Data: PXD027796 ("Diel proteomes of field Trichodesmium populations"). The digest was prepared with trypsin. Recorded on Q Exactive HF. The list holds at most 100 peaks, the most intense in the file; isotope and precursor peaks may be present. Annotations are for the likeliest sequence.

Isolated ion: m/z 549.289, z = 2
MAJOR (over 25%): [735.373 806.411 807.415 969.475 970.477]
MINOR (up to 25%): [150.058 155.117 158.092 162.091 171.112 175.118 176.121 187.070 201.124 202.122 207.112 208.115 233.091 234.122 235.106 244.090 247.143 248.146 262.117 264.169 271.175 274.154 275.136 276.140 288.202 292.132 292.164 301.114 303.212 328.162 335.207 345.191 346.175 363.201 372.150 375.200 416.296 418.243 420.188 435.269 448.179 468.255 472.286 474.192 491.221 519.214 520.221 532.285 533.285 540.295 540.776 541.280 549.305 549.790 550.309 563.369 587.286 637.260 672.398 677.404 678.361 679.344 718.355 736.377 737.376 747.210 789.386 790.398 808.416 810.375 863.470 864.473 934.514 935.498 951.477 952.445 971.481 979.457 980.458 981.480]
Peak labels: 806.411 [y7]; 969.475 [y8]; 807.415 [y7+i]; 970.477 [y8+i]; 735.373 [y6]; 175.118 [y1]; 736.377 [y6+i]; 207.112 [int. YA-CO]; 971.481 [y8+2i]; 808.416 [y7+2i]; 274.154 [b2-H2O]; 292.164 [b2]; 275.136 [b5²⁺]; 235.106 [int. YA]; 540.776 [precursor-NH3²⁺]; 952.445 [y8-NH3]; 789.386 [y7-NH3]; 288.202 [y2]; 435.269 [y3]; 532.285 [y4-NH3]; 158.092 [y1-NH3]; 264.169 [a2]; 418.243 [y3-NH3]; 541.280 [precursor-NH3²⁺+i]; 345.191 [b3-H2O]; 262.117 [int. NF]; 372.150 [int. AGEN]; 363.201 [b3]; 301.114 [int. GEN]; 187.070 [int. GE]; 271.175 [y2-NH3]; 678.361 [y5]; 335.207 [a3]; 718.355 [y6-NH3]; 375.200 [int. NFL]; 810.375 [b7]; 234.122 [int. NF-CO]; 737.376 [y6+2i]; 346.175 [b3-NH3]; 208.115 [int. YA-CO+i]; 533.285 [y4-NH3+i]; 448.179 [int. GENF]; 176.121 [y1+i]; 244.090 [int. EN]
Peptide call: KYAGENFLR
How sure: 99%
Chemical formula: C50H76N14O14; Theoretical neutral mass: 1096.5665 Da; Bond coverage: 8 of 8